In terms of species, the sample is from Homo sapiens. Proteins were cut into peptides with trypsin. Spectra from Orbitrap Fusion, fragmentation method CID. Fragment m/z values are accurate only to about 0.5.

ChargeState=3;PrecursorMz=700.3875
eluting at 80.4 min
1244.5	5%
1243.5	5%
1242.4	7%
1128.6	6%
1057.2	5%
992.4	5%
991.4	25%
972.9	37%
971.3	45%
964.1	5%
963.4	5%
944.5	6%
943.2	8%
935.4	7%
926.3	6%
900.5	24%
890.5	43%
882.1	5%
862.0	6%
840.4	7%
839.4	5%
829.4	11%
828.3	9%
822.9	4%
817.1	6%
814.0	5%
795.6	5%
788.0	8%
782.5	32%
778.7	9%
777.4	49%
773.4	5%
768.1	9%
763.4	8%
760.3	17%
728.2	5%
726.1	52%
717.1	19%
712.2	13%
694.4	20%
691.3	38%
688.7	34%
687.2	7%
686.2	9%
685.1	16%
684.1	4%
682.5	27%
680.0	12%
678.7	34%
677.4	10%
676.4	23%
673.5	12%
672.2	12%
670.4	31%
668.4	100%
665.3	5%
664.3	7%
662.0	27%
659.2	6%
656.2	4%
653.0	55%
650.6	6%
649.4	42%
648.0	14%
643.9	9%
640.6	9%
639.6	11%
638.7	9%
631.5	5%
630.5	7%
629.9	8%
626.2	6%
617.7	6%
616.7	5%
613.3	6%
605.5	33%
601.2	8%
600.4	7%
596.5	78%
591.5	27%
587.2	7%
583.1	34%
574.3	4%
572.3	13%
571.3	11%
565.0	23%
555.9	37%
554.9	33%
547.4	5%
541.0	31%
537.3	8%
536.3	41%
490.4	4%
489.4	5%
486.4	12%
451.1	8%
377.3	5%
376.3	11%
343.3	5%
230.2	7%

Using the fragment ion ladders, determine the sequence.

From precursor m/z 700.3875 and charge 3+, the neutral mass comes to 2098.141 Da.

y ions read from the C-terminal end; the starting point is water plus a proton (19.018):
y1 376.3: +357.3 = K(+229.16)
y2 536.3: +160.0 = C(+57.02)
y3 649.4: +113.1 = L/I
y4 777.4: +128.0 = Q
y5 890.5: +113.1 = L/I
y6 991.4: +100.9 = T
y7 1128.6: +137.2 = H
Between the last y ion and the whole peptide (MH+): 970.5 = a gap of unknown composition

b series from the N-terminal end, starting value H+ (1.007):
b? 547.4: +546.4 = possibly M + W, after taking off the terminal +229.16 (order not shown)
b? 676.4: +129.0 = E
b? 763.4: +87.0 = S
b? 900.5: +137.1 = H
b? 971.3: +70.8 = A

Result: <gap 546.4>ESHAHTLQLC[Carbamidomethyl]K[TMT6plex], incomplete where a mass is shown. Mass does not tell L from I, so L stands for either.

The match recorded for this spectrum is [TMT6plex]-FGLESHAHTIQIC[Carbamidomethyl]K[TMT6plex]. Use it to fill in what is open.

546.4 = [TMT6plex]-FGL (calculated 546.337)
Calculated mass 2098.140 Da; observed 2098.141 Da.

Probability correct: 99%
Interpreted peaks: 376.3 = y_1 | 451.1 = b_6++ | 486.4 = b_7++ | 536.3 = y_2 | 537.3 = y_2 isotope | 547.4 = b_3 | 554.9 = b_8++ | 555.9 = y_12+++ or y_7-H2O++ | 565.0 = y_7++ | 591.5 = y_8-H2O++ | 596.5 = b_9-H2O++ | 600.4 = y_8++ | 605.5 = b_9++ | 649.4 = y_3 | 650.6 = y_3 isotope | 653.0 = b_10-H2O++ | 662.0 = b_10++ | 676.4 = b_4 | 677.4 = b_4 isotope | 694.4 = parent-H2O+++ | 712.2 = y_10++ | 717.1 = b_11-H2O++ | 726.1 = b_11++ | 763.4 = b_5 | 777.4 = y_4 | 782.5 = b_12++ | 862.0 = y_13++ | 890.5 = y_5 | 900.5 = b_6 | 971.3 = b_7 | 991.4 = y_6 | 992.4 = y_6 isotope | 1128.6 = y_7